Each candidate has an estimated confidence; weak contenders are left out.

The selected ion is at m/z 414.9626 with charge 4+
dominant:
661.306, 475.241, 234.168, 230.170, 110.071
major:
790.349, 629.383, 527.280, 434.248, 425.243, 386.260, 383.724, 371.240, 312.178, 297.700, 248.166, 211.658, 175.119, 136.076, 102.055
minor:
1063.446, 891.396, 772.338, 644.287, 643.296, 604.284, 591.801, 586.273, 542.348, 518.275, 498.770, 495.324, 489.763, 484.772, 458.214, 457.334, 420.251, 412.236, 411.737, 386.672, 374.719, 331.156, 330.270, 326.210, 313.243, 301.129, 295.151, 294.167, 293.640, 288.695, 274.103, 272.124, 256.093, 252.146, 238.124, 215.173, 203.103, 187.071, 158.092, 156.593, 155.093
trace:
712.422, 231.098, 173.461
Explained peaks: y1 +R (175.119), y2 +H (312.178), y2 2+ (156.593), y3 +Y (475.241), y3 2+ (238.124), y4 +E (604.284), y5 +G (661.306), y5 2+ (331.156), y6 +E (790.349), y7 +T (891.396), y9 +GD (1063.446), b2 +HK(tmt) (495.324), b2 2+ (248.166), b3 2+ +V (297.700), b4 2+ +G (326.210), b5 2+ +D (383.724), b6 2+ +T (434.248), b7 2+ +E (498.770), b8 2+ +G (527.280), b9 2+ +E (591.801), y1-NH3 (158.092), y2-H2O (294.167), y2-NH3 (295.151), y3-NH3 (458.214), y4-H2O (586.273), y4-H2O 2+ (293.640), y5-H2O (643.296), y6-H2O (772.338), y6-H2O 2+ (386.672), b3-H2O 2+ (288.695), b5-H2O 2+ (374.719), b6-H2O 2+ (425.243), b7-H2O 2+ (489.763), b8-H2O 2+ (518.275), internal-EG (187.071), internal-TE-CO (203.103), internal-TE (231.098), internal-GDT-H2O (256.093), internal-VGD (272.124), internal-GDT (274.103), internal-YH (301.129), internal-K(tmt)V (457.334), internal-K(tmt)VGD (629.383), E immonium (102.055), H immonium (110.071), Y immonium (136.076), cleaved tag (230.170)
Plausible peptides:
1. HK(tmt)VGDTEGEYHR: high, 99%
Modified residues: a TMT 6/10/11-plex tag on K2; Molecular formula: C68[13C]4H110N21[15N]O23; Theoretical neutral mass: 1655.8219 Da; Precursor error: -0.3 ppm; Share of listed intensity explained: 80%; Bonds covered: 10 of 11; Source protein: A-kinase anchor protein 4 (AKAP4, Q5JQC9); Taxon: Homo sapiens; Precursor neutral mass: 1655.821 Da

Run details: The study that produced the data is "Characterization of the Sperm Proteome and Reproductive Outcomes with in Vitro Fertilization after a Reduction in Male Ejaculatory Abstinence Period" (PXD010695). Sampled organism(s): Homo sapiens. Sample details: material: sperm from semen; clinical group: normal. The protein sample was treated with trypsin for digestion. Acquisition: HCD on Orbitrap Fusion.